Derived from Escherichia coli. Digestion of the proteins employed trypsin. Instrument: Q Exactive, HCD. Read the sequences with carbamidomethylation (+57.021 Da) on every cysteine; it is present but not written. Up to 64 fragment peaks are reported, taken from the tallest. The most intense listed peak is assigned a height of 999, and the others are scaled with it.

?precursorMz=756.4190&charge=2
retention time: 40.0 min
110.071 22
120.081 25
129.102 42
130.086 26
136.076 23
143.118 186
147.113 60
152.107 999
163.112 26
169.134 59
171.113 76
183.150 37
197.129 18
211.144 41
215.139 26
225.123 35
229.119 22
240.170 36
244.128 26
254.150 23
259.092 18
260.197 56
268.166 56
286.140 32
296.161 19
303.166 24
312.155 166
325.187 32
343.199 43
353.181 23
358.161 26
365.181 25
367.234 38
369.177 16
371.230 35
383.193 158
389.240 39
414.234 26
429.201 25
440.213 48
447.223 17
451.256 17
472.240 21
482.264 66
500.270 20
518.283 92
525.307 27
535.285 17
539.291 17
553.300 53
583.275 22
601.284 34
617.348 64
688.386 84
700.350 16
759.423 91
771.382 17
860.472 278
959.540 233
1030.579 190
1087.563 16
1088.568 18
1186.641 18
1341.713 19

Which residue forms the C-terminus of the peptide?
K, lysine.

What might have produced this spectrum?
GIDK[+68.0262]AVTAAVEELK - 99%

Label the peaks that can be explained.
860.472 (y8) | 959.540 (y9) | 1030.579 (y10) | 143.118 (a2) | 312.155 (internal DK[+68.0262]) | 383.193 (internal DK[+68.0262]A) | 518.283 (y4) | 759.423 (y7) | 688.386 (y6) | 171.113 (b2) | 482.264 (b4) | 617.348 (y5) | 147.113 (y1) | 260.197 (y2) | 268.166 (internal K[+68.0262]A) | 553.300 (b5) | 343.199 (internal AVTA) | 129.102 (y1-H2O) | 389.240 (y3) | 367.234 (internal K[+68.0262]AV) | 240.170 (internal K[+68.0262]A-CO) | 371.230 (y3-H2O) | 286.140 (b3) | 525.307 (a5) | 130.086 (y1-NH3) | 244.128 (internal TAA) | 358.161 (internal VEE) | 429.201 (internal AVEE) | 229.119 (internal ID) | 500.270 (y4-H2O) | 1341.713 (y12) | 259.092 (internal EE) | 535.285 (b5-H2O)